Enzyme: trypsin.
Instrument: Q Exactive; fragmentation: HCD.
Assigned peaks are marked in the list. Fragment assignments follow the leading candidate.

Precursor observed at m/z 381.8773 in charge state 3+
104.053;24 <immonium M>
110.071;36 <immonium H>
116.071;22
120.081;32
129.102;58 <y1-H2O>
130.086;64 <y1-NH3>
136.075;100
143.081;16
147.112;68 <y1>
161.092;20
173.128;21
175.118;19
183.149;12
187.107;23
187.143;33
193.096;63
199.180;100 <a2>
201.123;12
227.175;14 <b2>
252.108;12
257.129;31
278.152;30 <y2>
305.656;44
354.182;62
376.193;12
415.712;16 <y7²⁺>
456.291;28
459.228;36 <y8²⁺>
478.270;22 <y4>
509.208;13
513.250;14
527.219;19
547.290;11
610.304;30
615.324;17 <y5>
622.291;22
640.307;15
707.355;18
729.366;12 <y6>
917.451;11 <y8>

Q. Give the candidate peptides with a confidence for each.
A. IISTNHSIMK
P(correct): 99%